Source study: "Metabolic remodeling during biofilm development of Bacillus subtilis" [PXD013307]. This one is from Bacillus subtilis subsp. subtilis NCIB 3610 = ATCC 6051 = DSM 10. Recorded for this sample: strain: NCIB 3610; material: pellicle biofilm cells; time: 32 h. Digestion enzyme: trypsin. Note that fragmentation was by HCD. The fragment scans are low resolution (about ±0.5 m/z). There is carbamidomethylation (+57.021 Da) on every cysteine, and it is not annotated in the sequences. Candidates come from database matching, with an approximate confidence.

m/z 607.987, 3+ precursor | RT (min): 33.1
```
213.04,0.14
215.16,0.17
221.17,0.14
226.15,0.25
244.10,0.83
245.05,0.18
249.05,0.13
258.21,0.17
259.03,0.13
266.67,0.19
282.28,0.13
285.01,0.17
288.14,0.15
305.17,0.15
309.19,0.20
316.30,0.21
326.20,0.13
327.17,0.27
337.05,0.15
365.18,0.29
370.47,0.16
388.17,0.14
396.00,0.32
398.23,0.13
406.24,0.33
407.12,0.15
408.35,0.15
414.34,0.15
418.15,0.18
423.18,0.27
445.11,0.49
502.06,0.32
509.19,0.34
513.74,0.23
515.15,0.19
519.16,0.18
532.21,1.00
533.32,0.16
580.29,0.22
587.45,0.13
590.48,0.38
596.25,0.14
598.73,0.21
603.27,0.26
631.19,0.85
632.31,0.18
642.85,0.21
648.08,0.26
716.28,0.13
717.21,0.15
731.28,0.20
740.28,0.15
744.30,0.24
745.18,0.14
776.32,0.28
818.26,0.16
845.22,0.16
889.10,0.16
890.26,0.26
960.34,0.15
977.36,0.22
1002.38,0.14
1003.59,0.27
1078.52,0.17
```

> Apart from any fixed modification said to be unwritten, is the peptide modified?
No modifications to list.

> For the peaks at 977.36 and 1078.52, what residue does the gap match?
The two peaks differ by 101.16; this matches threonine (T), residue mass 101.05.

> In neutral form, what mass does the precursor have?
The m/z less the proton mass (1.00728), all multiplied by 3, is 1820.939 Da.

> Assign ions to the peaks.
b4 (532.21) | b5 (631.19) | y4 (406.24) | y8 (776.32) | b7++ (423.18) | y9 (890.26) | a5 (603.27) | b6 (744.30) | y10 (977.36) | b5++ (316.30) | b4++ (266.67) | y5 (519.16) | b5 isotope (632.31) | b3 (418.15) | y11 (1078.52) | b4 isotope (533.32) | y3 (305.17) | b6 isotope (745.18) | y12++ (596.25) | a6 (716.28)

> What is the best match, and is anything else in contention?
1. RFNNVLTSNGAEITGTK, 0.99

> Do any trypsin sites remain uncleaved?
Number missed: 1, directly after R1.

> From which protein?
Small ribosomal subunit protein bS6 (rpsF, P21468), residues 25 to 41.